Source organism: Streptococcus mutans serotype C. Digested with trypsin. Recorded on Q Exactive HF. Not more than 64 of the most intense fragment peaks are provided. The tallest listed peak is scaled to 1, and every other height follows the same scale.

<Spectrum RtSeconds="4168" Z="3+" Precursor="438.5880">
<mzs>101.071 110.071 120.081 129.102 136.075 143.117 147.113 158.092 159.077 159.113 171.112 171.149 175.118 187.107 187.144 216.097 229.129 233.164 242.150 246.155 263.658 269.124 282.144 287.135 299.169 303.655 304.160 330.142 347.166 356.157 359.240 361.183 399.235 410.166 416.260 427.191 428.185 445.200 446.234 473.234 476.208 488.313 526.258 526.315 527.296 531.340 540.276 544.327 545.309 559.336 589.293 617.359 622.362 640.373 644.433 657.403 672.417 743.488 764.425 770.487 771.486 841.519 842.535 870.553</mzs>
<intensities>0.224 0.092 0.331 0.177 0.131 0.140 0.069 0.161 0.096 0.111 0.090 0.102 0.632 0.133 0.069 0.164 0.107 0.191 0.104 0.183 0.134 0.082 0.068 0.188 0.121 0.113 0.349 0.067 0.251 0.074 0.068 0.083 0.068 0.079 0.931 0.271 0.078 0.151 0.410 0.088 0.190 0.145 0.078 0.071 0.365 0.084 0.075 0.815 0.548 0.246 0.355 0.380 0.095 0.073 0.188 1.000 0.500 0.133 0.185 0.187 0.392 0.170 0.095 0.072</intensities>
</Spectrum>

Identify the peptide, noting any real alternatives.
VSASQAILQGLAR
Probability: 99%

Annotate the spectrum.
101.071 Imm-Q
158.092 y1-17
159.113 a2
175.118 y1
187.107 b2
229.129 y2-17
242.150 int GLA
246.155 y2
269.124 int ASQ-18
287.135 int ASQ
299.169 int LQG
359.240 y3
399.235 y4-17
416.260 y4
473.234 b5
526.258 b6-18
527.296 y5-17
640.373 y6-17
657.403 y6
770.487 y7
841.519 y8
Likely also present: LRFAALVVVGDR (3+), giving y3 347.166, y4 446.234, b5 559.336, b6 672.417, b7 771.486, b8 870.553